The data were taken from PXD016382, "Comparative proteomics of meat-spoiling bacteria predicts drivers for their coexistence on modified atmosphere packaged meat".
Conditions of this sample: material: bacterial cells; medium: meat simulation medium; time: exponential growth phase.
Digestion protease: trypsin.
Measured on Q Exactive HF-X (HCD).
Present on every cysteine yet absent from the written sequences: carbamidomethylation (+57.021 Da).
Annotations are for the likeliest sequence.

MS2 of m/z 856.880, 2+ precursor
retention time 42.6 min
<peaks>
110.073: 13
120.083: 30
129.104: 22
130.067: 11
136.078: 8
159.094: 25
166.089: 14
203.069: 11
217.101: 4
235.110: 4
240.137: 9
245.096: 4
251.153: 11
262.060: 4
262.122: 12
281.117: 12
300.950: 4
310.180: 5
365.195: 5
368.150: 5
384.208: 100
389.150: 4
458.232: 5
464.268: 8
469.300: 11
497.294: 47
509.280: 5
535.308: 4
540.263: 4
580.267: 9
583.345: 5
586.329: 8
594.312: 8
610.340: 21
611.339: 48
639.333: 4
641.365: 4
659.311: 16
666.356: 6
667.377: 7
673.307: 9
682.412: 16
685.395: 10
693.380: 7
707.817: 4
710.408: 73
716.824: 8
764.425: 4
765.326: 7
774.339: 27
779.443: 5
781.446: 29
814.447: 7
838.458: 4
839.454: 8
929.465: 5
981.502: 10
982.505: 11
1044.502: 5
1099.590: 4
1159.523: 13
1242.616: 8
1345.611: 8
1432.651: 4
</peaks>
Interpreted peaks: 120.083 -> imm(F) | 159.094 -> imm(W) | 166.089 -> y1 | 240.137 -> b2-H2O | 281.117 -> y2 | 368.150 -> y3 | 389.150 -> int(DWS) | 458.232 -> b4 | 580.267 -> b10^2 | 586.329 -> b5 | 667.377 -> b6-H2O | 673.307 -> b11^2 | 685.395 -> b6 | 707.817 -> b12-H2O^2 | 716.824 -> b12^2 | 765.326 -> b13-H2O^2 | 774.339 -> b13^2 | 814.447 -> b7 | 929.465 -> b8 | 1044.502 -> b9 | 1159.523 -> b10 | 1345.611 -> b11 | 1432.651 -> b12
Leading candidate: KEAEKVEDDDWSDF
Estimated confidence: confident
Theoretical neutral mass: 1711.7213 Da; Intensity explained: 29%; Cleavages seen: 10 of 13; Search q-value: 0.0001; Order not fixed by the main ion series: K1-E4